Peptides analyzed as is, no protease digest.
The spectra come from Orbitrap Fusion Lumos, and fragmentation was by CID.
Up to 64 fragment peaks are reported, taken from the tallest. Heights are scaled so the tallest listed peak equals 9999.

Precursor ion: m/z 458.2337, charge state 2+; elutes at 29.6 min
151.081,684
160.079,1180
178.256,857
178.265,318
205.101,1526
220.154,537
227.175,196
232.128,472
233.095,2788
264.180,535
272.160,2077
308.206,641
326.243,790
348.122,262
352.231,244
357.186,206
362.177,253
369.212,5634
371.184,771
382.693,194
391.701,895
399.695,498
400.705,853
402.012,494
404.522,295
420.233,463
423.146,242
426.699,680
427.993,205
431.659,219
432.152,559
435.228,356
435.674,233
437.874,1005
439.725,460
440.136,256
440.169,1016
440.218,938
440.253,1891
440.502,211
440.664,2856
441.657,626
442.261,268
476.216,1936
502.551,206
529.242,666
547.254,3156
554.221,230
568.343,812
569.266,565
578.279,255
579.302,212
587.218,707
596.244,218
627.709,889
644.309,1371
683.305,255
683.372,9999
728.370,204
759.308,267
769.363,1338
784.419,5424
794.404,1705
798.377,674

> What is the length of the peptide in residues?
Residue count: 9.

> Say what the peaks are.
205.101 → a2
233.095 → b2
272.160 → y3
348.122 → b3
362.177 → b7-H2O 2+
369.212 → y4
371.184 → b7 2+
399.695 → b8 2+
440.253 → y5
476.216 → b4
529.242 → b5-H2O
547.254 → b5
568.343 → y6
644.309 → b6
683.372 → y7
784.419 → y8
798.377 → b8

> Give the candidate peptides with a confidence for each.
MTDKAPPGV
Match confidence: 0.99
Other possibilities: none close

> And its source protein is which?
Calcium/calmodulin-dependent protein kinase II inhibitor 1 (CAMK2N1, Q7Z7J9), residues 70 to 78.